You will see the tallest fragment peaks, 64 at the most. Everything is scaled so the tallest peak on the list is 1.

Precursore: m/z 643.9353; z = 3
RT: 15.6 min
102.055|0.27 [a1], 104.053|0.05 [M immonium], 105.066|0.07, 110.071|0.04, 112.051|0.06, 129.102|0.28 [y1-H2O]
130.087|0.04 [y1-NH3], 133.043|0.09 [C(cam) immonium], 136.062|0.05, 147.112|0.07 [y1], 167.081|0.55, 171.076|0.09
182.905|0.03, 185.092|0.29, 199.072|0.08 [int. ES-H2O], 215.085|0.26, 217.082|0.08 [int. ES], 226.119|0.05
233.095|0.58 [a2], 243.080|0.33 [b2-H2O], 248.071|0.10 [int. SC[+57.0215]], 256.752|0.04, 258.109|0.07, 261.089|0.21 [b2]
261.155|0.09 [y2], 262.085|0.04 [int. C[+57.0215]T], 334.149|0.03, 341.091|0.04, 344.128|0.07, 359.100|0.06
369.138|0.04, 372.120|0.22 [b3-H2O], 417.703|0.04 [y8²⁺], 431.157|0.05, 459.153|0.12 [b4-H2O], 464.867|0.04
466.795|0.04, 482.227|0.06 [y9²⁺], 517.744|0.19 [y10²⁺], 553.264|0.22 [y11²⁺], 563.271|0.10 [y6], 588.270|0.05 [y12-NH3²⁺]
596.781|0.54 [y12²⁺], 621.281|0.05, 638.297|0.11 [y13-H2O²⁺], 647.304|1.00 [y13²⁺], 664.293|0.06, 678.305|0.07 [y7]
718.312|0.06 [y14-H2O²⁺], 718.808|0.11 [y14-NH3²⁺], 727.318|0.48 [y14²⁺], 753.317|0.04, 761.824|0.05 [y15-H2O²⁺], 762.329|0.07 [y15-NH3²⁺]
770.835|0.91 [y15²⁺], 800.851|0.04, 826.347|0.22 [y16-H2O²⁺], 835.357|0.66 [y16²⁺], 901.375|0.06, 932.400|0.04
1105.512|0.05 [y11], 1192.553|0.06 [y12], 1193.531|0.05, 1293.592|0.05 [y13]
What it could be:
- EMESC[+57.0215]TSAAERDGSGTNK (99%)
Modifications: carbamidomethylation on C5
Chemical formula: C72H120N24O34S2
Theoretical neutral mass: 1928.7840 Da
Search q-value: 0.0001
Source protein: Proline dehydrogenase 1, mitochondrial (PRODH, O43272)
Residues: 159-176
Measured neutral mass: 1928.784 Da
Residues whose order the peaks leave open: E1-M2, G13-T16

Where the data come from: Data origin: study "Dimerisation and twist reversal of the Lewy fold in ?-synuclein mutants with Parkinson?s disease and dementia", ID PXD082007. Taxonomy: Homo sapiens. Sample details: material: brain; extract: sarkosyl-insoluble fraction; method: label-free LC-MS/MS, Q Exactive Plus. Cleaved with trypsin. Fragmentation was done with HCD.